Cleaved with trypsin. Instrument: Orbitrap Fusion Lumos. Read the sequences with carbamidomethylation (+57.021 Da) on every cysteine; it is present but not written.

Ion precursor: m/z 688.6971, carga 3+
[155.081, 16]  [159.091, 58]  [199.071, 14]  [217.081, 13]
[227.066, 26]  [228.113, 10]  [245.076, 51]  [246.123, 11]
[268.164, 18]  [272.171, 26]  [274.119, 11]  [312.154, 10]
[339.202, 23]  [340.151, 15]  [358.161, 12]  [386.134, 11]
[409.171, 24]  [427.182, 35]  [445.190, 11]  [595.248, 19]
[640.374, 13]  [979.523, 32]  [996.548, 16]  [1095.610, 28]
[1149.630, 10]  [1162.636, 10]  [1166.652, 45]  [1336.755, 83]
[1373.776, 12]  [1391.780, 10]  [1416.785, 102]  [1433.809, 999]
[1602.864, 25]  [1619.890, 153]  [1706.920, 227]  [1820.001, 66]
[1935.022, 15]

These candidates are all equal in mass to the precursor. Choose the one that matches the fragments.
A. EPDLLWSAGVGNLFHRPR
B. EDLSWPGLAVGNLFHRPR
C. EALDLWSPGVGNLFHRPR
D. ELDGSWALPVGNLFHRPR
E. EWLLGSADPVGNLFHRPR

The answer is B.

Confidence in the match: 0.99
Ion assignments: 155.081 = PG internal; 159.091 = imm W; 217.081 = a2; 227.066 = b2-H2O; 245.076 = b2; 246.123 = SW-CO internal; 268.164 = PGL internal; 272.171 = y2; 274.119 = SW internal; 339.202 = PGLA internal; 340.151 = b3-H2O; 358.161 = b3; 427.182 = b4-H2O; 445.190 = b4; 640.374 = y11²⁺; 979.523 = y8-NH3; 996.548 = y8; 1095.610 = y9; 1149.630 = y10-NH3; 1166.652 = y10; 1336.755 = y12; 1416.785 = y13-NH3; 1433.809 = y13; 1602.864 = y14-NH3; 1619.890 = y14; 1706.920 = y15; 1820.001 = y16; 1935.022 = y17